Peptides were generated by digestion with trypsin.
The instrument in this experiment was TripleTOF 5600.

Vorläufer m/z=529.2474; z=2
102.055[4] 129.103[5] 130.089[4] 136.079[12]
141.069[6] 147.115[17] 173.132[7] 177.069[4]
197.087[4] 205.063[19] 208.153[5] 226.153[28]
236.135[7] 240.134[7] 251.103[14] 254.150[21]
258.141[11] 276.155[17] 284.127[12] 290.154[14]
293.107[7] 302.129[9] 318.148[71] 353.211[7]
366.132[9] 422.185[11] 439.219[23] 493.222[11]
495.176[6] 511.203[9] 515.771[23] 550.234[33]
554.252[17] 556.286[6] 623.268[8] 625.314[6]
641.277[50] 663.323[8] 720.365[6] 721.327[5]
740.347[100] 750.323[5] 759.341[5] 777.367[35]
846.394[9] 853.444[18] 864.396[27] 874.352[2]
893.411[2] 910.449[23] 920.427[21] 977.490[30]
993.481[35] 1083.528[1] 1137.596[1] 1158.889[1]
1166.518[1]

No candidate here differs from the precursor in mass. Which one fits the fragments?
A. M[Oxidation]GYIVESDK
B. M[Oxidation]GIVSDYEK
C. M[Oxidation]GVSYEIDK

Which one? B, M[Oxidation]GIVSDYEK. Ion types: b and y; matched: 4 for A, 9 for B and 4 for C.

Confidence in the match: near certain
Peak annotations: y6 740.347, b3 318.148, y5 641.277, y3 439.219, y8 910.449, b3-CH4SO 254.150, b2 205.063, y4 554.252, y2 276.155, y1 147.115, a3 290.154, imm. Y 136.079, y2-H2O 258.141, internal-SDY 366.132, y5-H2O 623.268, internal-SDYE 495.176, y1-H2O 129.103, imm. E 102.055, y1-NH3 130.089, a2 177.069